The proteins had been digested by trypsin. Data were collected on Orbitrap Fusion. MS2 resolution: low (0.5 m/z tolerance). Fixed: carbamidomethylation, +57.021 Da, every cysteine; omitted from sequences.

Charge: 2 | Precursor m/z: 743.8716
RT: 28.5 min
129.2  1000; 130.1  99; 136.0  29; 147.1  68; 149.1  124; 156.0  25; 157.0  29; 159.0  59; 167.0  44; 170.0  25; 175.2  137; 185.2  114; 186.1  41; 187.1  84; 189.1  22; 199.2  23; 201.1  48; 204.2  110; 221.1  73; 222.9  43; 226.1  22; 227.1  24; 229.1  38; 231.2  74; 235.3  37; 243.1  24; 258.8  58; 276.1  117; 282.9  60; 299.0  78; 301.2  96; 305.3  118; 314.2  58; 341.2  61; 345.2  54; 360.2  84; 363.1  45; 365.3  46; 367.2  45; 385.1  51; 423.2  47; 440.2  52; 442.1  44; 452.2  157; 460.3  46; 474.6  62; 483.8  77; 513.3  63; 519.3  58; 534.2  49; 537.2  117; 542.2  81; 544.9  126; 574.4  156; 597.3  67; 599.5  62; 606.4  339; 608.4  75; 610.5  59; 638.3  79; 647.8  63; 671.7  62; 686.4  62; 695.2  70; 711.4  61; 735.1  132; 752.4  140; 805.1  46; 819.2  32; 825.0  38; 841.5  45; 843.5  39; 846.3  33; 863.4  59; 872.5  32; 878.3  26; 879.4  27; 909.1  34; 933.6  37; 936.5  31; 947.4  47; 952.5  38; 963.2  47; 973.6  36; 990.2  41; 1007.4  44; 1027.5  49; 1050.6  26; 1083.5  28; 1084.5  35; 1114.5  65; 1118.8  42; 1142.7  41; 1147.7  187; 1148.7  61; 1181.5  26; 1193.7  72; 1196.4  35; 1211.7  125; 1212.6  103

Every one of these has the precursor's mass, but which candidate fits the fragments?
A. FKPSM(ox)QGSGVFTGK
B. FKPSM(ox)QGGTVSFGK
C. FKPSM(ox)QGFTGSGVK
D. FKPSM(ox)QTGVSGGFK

Answer: A, FKPSM(ox)QGSGVFTGK. Matches among the b and y ions: 17 for A, 13 for B, 10 for C and 11 for D.

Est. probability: 0.99
Peaks accounted for:
y1-H2O	129.2
y1	147.1
y2-NH3	187.1
y2	204.2
b2	276.1
y3	305.3
a3	345.2
y4	452.2
b4	460.3
y12²⁺	606.4
y6	608.4
prec-H2O²⁺	735.1
y8	752.4
y9-NH3	863.4
b8	879.4
b9	936.5
y10	1027.5
y11	1114.5
y12	1211.7
y12+i	1212.6